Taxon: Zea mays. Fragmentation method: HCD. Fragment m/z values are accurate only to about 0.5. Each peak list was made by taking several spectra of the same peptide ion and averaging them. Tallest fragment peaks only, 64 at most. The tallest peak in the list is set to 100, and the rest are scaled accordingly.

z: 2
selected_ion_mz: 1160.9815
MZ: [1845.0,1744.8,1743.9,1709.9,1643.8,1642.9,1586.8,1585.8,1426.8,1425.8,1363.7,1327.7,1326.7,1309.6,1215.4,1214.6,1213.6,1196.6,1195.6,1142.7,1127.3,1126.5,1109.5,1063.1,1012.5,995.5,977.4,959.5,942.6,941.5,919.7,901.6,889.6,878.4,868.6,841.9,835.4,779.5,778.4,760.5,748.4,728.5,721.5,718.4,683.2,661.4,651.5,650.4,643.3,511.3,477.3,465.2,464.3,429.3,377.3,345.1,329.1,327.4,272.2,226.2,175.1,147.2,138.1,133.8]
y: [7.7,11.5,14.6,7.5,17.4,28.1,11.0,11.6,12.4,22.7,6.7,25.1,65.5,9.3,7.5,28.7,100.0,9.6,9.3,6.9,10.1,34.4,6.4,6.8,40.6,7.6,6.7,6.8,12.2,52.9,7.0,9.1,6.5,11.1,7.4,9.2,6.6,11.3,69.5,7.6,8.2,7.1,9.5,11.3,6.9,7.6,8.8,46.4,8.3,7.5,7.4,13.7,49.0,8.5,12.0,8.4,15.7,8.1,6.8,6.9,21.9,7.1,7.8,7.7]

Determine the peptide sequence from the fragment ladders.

Precursor: m/z 1160.9815; charge: 2+; neutral mass: 2319.948 Da.

y ions read from the C-terminal end; the starting point is water plus a proton (19.018):
y1 175.1: +156.1 = R
y3 377.3: +202.2 = a gap that may be A + M, or C + V, or D + S, or T + T (this step gives no order)
y4 464.3: +87.0 = S
y5 650.4: +186.1 = W
y6 721.5: +71.1 = A
y7 778.4: +56.9 = G
y8 941.5: +163.1 = Y
y9 1012.5: +71.0 = A
y10 1126.5: +114.0 = N
y11 1213.6: +87.1 = S
y12 1326.7: +113.1 = L/I
y13 1425.8: +99.1 = V
y ion 1585.8: +160.0 = a gap that may be C + G (this step gives no order)
y ion 1642.9: +57.1 = G
y ion 1743.9: +101.0 = T
y ion 1845.0: +101.1 = T
How far from the last y ion to MH+? 476.0 = an unassigned stretch

The b-ion series, read from the N-terminus, with a start of 1.007 (one proton):
b ion 477.3: +476.3 = an unassigned stretch
b ion 1195.6: +718.3 = an unassigned stretch
b ion 1309.6: +114.0 = N

These steps get as far as <476.3>TTG<160.0>VLSNAYGAWS<202.2>R, leaving the gaps open. I and L are not distinguished.

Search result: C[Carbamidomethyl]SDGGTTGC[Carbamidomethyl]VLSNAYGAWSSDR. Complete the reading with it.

The gap of 476.3 is C[Carbamidomethyl]SDGG, calculated 476.133.
The gap of 160.0 is C[Carbamidomethyl], calculated 160.031.
The gap of 202.2 is SD, calculated 202.059.
Calculated mass 2319.948 Da; observed 2319.948 Da.

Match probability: 99%
Marked peaks:
  175.1 y1
  272.2 y2-H2O
  345.1 b3-H2O
  377.3 y3
  464.3 y4
  465.2 y4 13C
  477.3 b5
  650.4 y5
  651.5 y5 13C
  661.4 b7-H2O
  718.4 b8-H2O
  721.5 y6
  760.5 y7-H2O
  778.4 y7
  779.5 y7 13C
  878.4 b9-H2O
  941.5 y8
  942.6 y8 13C
  977.4 b10-H2O
  1012.5 y9
  1109.5 y10-NH3
  1126.5 y10
  1127.3 y10 13C
  1195.6 b12
  1196.6 y11-NH3
  1213.6 y11
  1214.6 y11 13C
  1309.6 b13
  1326.7 y12
  1327.7 y12 13C
  1363.7 b14-NH3
  1425.8 y13
  1426.8 y13 13C
  1585.8 y14
  1586.8 y14 13C
  1642.9 y15
  1643.8 y15 13C
  1743.9 y16
  1744.8 y16 13C
  1845.0 y17